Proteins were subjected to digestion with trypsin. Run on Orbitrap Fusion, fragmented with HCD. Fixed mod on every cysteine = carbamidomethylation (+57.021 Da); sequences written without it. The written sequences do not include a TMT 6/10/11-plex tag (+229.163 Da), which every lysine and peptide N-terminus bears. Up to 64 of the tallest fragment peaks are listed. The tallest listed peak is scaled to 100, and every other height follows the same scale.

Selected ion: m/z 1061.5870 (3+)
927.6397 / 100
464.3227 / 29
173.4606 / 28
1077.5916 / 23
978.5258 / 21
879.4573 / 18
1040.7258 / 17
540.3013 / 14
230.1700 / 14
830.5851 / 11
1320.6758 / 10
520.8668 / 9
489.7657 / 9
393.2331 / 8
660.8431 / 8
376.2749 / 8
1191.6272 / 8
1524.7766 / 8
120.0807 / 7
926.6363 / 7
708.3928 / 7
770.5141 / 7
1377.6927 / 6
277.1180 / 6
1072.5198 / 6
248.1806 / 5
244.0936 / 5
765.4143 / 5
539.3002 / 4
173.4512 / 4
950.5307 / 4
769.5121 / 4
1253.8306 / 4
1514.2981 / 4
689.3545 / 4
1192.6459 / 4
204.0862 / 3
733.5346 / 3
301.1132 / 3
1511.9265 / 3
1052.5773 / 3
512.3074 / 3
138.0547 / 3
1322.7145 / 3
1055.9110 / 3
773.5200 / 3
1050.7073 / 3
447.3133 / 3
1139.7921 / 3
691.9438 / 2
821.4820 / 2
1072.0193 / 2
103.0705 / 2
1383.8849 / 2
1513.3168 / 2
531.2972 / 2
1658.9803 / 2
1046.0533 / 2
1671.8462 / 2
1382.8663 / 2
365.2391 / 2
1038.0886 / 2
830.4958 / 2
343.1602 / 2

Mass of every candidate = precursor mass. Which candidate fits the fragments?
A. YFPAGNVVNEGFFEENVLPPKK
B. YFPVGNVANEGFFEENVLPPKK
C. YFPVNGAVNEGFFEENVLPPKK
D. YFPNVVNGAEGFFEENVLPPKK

Option A.

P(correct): 0.99
Fragment assignments: 376.2749: y1+; 733.5346: y2+; 830.5851: y3+; 927.6397: y4+; 464.3227: y4++; 1040.7258: y5+; 520.8668: y5++; 1139.7921: y6+; 1253.8306: y7+; 1382.8663: y8+; 691.9438: y8++; 1511.9265: y9+; 1658.9803: y10+; 393.2331: b1+; 540.3013: b2+; 708.3928: b4+; 765.4143: b5+; 879.4573: b6+; 978.5258: b7+; 1077.5916: b8+; 1191.6272: b9+; 1320.6758: b10+; 1377.6927: b11+; 1524.7766: b12+; 1671.8462: b13+; 821.4820: y10-NH3++; 365.2391: a1+; 512.3074: a2+; 950.5307: a7+; 1055.9110: precursor-NH3+++; 244.0936: int. NE; 277.1180: int. FE; 301.1132: int. NEG; 343.1602: int. VNE; 120.0807: immonium F; 230.1700: intact tag